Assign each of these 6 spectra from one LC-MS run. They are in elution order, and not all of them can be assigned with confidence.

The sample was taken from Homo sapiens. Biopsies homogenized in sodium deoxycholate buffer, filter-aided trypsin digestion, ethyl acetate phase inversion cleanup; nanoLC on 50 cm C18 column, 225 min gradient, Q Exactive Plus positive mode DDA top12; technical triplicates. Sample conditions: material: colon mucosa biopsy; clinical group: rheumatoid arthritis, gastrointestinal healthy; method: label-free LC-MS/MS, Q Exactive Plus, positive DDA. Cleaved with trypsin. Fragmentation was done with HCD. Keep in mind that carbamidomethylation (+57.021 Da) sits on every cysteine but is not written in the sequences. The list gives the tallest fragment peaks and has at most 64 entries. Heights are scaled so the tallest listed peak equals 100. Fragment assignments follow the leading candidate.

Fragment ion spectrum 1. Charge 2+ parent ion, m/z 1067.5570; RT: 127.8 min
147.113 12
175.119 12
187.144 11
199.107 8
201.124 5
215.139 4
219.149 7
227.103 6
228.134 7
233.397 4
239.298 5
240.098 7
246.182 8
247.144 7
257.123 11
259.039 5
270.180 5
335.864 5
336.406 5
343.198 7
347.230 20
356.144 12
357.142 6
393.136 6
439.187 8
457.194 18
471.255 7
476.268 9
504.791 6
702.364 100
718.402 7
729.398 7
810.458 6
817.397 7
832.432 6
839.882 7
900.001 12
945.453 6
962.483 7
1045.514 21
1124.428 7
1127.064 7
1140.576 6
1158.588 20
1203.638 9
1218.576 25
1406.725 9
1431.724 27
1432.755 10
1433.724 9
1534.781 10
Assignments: [(147.113, "y1 +K"), (246.182, "y2 +V"), (347.230, "y3 +T"), (476.268, "y4 +E"), (702.364, "y6 +PE"), (817.397, "y7 +D"), (1045.514, "y9 +DI"), (1158.588, "y10 +I"), (1433.724, "y12 +FK"), (1534.781, "y13 +T"), (215.139, "b2 +TL"), (343.198, "b3 +Q"), (471.255, "b4 +Q"), (1203.638, "b10"), (1431.724, "b12 +ID"), (1140.576, "y10-18"), (187.144, "a2"), (199.107, "int PE-28"), (201.124, "int TV"), (227.103, "int PE"), (257.123, "int QQ"), (356.144, "int PEE"), (457.194, "int PEET")]
Likeliest peptide: TLQQQTFKIDIDPEETVK isolated at M+1
Confidence: fairly confident
Calculated monoisotopic mass: 2132.1001 Da | Backbone bonds with an ion: 14 of 17 | Protein: UV excision repair protein RAD23 homolog B (RAD23B, P54727) | Position in protein: 7-24 | Organism: Homo sapiens | Order taken from the database: T1-L2, F7-K8, P13-E14

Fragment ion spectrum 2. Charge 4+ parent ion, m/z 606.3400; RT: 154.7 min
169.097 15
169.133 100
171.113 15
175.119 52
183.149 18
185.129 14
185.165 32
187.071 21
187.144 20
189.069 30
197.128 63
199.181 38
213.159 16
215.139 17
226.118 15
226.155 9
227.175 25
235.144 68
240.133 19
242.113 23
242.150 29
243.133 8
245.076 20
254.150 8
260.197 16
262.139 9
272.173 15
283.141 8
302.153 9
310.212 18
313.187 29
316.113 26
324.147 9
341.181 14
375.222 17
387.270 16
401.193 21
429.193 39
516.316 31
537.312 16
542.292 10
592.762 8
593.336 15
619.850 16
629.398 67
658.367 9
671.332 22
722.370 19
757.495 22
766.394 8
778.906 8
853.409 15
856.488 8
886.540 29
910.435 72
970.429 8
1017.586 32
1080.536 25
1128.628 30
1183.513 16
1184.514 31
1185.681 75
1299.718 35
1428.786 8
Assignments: [(175.119, "y1 +R"), (387.270, "y3 +LV"), (516.316, "y4 +E"), (629.398, "y5 +L"), (757.495, "y6 +K"), (886.540, "y7 +E"), (1017.586, "y8 +M"), (1185.681, "y10 +PA"), (593.336, "y10^2"), (1299.718, "y11 +N"), (242.113, "b3 +SGP"), (341.181, "b4 +V"), (313.187, "a4"), (254.150, "int GPV"), (283.141, "int NPA"), (310.212, "int PVI"), (316.113, "int ADE")]
Likeliest peptide: SGPVILADEIKNPAMEKLELVR
Confidence: confident
Calculated monoisotopic mass: 2421.3301 Da | Precursor mass error: +0.3 ppm | Backbone bonds with an ion: 11 of 21 | Protein: Arfaptin-1 (ARFIP1, P53367) | Position in protein: 108-129 | Organism: Homo sapiens | Order taken from the database: S1-P3, I5-K11, P13-A14, L20-V21

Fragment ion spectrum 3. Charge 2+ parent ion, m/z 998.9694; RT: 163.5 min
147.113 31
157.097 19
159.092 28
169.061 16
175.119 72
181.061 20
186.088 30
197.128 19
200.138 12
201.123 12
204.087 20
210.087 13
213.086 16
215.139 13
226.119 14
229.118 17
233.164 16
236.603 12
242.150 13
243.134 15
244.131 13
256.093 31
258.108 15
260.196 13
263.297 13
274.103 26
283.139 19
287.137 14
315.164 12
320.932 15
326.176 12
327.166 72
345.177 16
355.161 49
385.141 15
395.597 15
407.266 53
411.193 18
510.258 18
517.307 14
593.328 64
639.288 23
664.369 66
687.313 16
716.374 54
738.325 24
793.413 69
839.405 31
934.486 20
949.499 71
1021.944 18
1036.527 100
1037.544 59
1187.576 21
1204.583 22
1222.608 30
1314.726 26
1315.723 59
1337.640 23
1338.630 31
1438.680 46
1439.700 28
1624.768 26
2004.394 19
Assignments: [(147.113, "y1 +K"), (260.196, "y2 +L"), (407.266, "y3 +F"), (593.328, "y5 +GE"), (664.369, "y6 +A"), (793.413, "y7 +E"), (949.499, "y9 +GV"), (1036.527, "y10 +S"), (1222.608, "y11 +W"), (1337.640, "y12 +D"), (1438.680, "y13 +T"), (274.103, "b3 +ESG"), (510.258, "y10-17^2"), (1204.583, "y11-18"), (256.093, "b3-18"), (355.161, "b4-18"), (157.097, "int GV"), (186.088, "int GQ"), (201.123, "int VE-28"), (226.119, "int SGV-18"), (229.118, "int VE"), (244.131, "int SGV"), (258.108, "int EAG"), (287.137, "int GQT"), (159.092, "imm(W)")]
Likeliest peptide: ESGVGQTDWSGVEAGEFLK isolated at M+1
Confidence: fairly confident
Calculated monoisotopic mass: 1994.9222 Da | Backbone bonds with an ion: 12 of 18 | Protein: 182 kDa tankyrase-1-binding protein (TNKS1BP1, Q9C0C2) | Position in protein: 1252-1270 | Organism: Homo sapiens | Order taken from the database: E1-G3, V4-Q6, G11-V12, G15-E16

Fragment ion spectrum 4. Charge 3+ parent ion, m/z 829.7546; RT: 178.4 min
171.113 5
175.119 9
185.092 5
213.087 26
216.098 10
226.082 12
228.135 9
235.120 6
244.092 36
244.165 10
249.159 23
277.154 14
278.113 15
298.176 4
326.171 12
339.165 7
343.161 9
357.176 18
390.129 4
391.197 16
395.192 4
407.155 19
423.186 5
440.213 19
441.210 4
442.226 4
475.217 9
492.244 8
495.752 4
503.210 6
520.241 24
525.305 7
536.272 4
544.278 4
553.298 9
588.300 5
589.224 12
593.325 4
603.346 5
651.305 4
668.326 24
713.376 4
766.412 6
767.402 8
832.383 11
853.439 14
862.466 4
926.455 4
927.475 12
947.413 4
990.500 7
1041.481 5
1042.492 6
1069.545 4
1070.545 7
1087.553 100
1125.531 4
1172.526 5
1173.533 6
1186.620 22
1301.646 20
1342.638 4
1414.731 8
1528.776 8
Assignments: [(175.119, "y1 +R"), (603.346, "y5"), (766.412, "y6 +Y"), (853.439, "y7 +S"), (990.500, "y8 +H"), (495.752, "y8^2"), (1087.553, "y9 +P"), (544.278, "y9^2"), (1186.620, "y10 +V"), (1301.646, "y11 +D"), (1414.731, "y12 +L"), (1528.776, "y13 +N"), (927.475, "y16^2 +PDI"), (277.154, "b2 +IY"), (391.197, "b3 +N"), (520.241, "b4 +E"), (1069.545, "y9-18"), (503.210, "b4-17"), (249.159, "a2"), (492.244, "a4"), (185.092, "int PD-28"), (213.087, "int PD"), (216.098, "int NE-28"), (226.082, "int NE-18"), (228.135, "int IN"), (235.120, "int PH"), (244.092, "int NE"), (278.113, "int YN"), (326.171, "int IPD"), (339.165, "int NEI-18"), (343.161, "int DIN"), (357.176, "int NEI"), (407.155, "int YNE"), (440.213, "int PDIN"), (442.226, "int NLDV"), (553.298, "int PDINL"), (668.326, "int PDINLD"), (1070.545, "y9-18 iso1")]
Likeliest peptide: IYNEIPDINLDVPHSYSVLER isolated at M+1
Confidence: fairly confident
Calculated monoisotopic mass: 2485.2489 Da | Backbone bonds with an ion: 14 of 20 | Protein: Programmed cell death protein 4 (PDCD4, Q53EL6) | Position in protein: 408-428 | Organism: Homo sapiens | Order taken from the database: I1-Y2, P6-I8, S17-E20

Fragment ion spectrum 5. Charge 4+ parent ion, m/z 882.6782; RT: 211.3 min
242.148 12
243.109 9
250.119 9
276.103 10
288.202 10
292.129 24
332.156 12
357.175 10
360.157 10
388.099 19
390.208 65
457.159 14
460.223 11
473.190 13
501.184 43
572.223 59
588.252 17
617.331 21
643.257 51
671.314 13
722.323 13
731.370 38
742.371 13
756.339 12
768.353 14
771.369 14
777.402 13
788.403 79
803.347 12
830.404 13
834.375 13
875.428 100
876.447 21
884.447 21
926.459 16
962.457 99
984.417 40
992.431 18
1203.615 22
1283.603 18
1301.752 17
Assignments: [(390.208, "y3 +SQR"), (617.331, "y6 +GAV"), (731.370, "y7 +N"), (788.403, "y8 +G"), (875.428, "y9 +S"), (962.457, "y10 +S"), (1203.615, "y13 +GAL"), (460.223, "b5"), (771.369, "y8-17"), (671.314, "b7-18"), (834.375, "b8-18"), (992.431, "b10-18"), (242.148, "int LQ"), (243.109, "int QN")]
Likeliest peptide: MTGGLQTYASDQVQNNGLIDAFGALSSGNGAVSQR
Confidence: tentative

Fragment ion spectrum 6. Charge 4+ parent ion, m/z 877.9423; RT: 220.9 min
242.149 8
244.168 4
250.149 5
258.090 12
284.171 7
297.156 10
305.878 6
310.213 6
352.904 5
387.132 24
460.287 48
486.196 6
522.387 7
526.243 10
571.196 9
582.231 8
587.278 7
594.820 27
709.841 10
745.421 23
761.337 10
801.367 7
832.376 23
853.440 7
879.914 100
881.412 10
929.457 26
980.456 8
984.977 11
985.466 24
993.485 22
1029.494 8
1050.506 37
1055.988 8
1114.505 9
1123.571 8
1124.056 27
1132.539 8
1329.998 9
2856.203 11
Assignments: [(460.287, "y4"), (745.421, "y7 +AVD"), (594.820, "y11^2"), (709.841, "y13^2 +DD"), (879.914, "y16^2 +PQD"), (929.457, "y17^2 +V"), (993.485, "y18^2 +Q"), (1123.571, "y20^2 +FI"), (310.213, "b3 +VLP"), (984.977, "y18-17^2"), (242.149, "int IQ"), (297.156, "int PAQ")]
Likeliest peptide: VLPAQATEYAFAFIQVPQDDDARTDAVDSVVR isolated at M+1
Confidence: fairly confident
Calculated monoisotopic mass: 3506.7318 Da | Backbone bonds with an ion: 9 of 31 | Protein: Staphylococcal nuclease domain-containing protein 1 (SND1, Q7KZF4) | Position in protein: 788-819 | Organism: Homo sapiens | Order taken from the database: V1-P3, A4-A12, F13-I14, P17-D19, A22-D25, A26-D28, S29-R32